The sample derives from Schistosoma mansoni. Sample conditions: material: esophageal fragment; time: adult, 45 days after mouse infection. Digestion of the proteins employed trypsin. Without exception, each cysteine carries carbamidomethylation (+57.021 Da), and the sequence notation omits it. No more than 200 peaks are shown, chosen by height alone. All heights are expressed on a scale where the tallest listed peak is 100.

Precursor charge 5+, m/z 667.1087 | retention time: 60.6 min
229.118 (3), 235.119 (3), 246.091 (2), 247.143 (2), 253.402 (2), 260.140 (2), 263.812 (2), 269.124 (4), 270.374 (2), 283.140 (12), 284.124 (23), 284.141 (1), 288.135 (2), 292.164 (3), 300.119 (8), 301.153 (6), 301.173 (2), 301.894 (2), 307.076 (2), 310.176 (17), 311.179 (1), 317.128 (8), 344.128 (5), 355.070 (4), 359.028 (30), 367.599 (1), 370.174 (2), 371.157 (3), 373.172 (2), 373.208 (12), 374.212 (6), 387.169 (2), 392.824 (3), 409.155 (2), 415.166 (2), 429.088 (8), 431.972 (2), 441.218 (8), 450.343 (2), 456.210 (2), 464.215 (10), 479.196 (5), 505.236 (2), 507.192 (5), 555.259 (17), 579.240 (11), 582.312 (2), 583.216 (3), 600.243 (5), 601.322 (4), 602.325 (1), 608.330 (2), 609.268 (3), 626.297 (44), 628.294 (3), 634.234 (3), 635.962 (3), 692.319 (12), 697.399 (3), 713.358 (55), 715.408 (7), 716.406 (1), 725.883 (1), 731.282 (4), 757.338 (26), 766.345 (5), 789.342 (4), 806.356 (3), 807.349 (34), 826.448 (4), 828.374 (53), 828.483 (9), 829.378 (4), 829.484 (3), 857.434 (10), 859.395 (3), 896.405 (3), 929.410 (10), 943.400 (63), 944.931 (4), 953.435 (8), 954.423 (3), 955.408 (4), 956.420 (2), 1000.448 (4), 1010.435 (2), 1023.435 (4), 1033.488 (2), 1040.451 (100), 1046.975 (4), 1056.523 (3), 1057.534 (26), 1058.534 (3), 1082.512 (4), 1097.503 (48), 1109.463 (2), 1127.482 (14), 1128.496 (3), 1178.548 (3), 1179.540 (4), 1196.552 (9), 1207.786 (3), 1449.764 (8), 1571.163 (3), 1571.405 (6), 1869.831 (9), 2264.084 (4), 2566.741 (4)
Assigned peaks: 310.18 -> y2 +YK; 441.22 -> y3 +M; 555.26 -> y4 +N; 626.30 -> y5 +A; 757.34 -> y6 +M; 828.37 -> y7 +A; 943.40 -> y8 +D; 1040.45 -> y9 +P; 1127.48 -> y10 +S; 301.15 -> b3 +N(+0.98)GK; 464.22 -> b4 +Y; 579.24 -> b5 +D; 692.32 -> b6 +L; 807.35 -> b7 +D; 954.42 -> b8 +F; 1082.51 -> b9 +K; 1196.55 -> b10 +N; 859.40 -> b15 2+; 953.44 -> b17 2+ +ST; 635.96 -> b17 3+; 292.16 -> y2-H2O; 609.27 -> y5-NH3; 1023.44 -> y9-NH3; 1109.46 -> y10-H2O; 283.14 -> b3-H2O; 284.12 -> b3-NH3; 789.34 -> b7-H2O; 1178.55 -> b10-H2O; 1179.54 -> b10-NH3; 944.93 -> b17-NH3 2+; 229.12 -> int DL; 235.12 -> int PH; 246.09 -> int NM; 260.14 -> int TW-CO; 288.14 -> int TW; 300.12 -> int SPD; 317.13 -> int MAN; 371.16 -> int SPDA; 409.16 -> int NMY; 415.17 -> int PDAM; 600.24 -> int PDAMAN; 284.14 -> b3-H2O M+1; 311.18 -> y2 M+1; 829.38 -> y7 M+1; 1128.50 -> y10 M+1
Peptide call: N(+0.98)GKYDLDFKNPHSAESTWLSPDAMANMYK
Assignment confidence: 98%
Alternative assignments: none
PTMs: deamidation on N1
Precursor mass error: +3.3 ppm
Share of listed intensity explained: 59%
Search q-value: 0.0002
Observed mass: 3330.507 Da
Order taken from the database: N1-K3, P11-E15, S16-T17, W18-L19, Y28-K29